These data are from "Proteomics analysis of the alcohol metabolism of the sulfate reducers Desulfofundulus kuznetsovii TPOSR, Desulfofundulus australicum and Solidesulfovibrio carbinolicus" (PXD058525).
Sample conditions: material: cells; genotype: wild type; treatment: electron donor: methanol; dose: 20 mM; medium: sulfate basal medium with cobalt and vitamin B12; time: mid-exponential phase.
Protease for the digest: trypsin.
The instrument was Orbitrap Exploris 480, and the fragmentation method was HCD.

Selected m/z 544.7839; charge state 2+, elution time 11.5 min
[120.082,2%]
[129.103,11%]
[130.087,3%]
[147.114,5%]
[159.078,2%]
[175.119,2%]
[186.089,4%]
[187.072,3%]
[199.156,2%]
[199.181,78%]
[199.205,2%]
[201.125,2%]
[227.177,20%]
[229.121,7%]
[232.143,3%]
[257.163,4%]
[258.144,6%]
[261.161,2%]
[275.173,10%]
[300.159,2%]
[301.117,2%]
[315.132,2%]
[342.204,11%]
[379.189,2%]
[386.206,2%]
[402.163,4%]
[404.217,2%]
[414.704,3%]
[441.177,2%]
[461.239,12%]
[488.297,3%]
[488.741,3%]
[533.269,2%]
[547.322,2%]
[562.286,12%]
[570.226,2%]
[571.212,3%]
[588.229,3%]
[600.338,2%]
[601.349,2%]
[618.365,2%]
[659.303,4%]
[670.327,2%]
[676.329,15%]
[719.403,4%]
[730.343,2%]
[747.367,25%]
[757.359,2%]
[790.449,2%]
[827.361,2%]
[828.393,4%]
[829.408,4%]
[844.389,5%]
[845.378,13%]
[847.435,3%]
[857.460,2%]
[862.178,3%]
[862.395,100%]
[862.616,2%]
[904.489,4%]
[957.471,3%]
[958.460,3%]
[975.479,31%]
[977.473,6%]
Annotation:
y1: 147.114
y2: 275.173
y3: 404.217
y4: 461.239
y5: 562.286
y6: 676.329
y7: 747.367
y8: 862.395
y9: 975.479
b2: 227.177
b3: 342.204
y1-H2O: 129.103
y1-NH3: 130.087
y2-H2O: 257.163
y2-NH3: 258.144
y3-H2O: 386.206
y6-NH3: 659.303
y7-NH3: 730.343
y8-H2O: 844.389
y9-H2O: 957.471
y9-NH3: 958.460
a2: 199.181
int TG: 159.078
int AN: 186.089
int DA: 187.072
int LD-CO: 201.125
int LD: 229.121
int LDA: 300.159
int DAN: 301.117
int GEQ: 315.132
int DANT: 402.163
Sequence: ILDANTGEQK
Probability correct: 0.99
Mods: none
Calculated mass: 1087.5510 Da
Mass error: +2.1 ppm
Cleavages seen: 9 of 9
Protein match: Lipoprotein (C3Y92_02590, A0A4P6HIH3)
Protein positions: 192-201
Residues the ladder does not order: none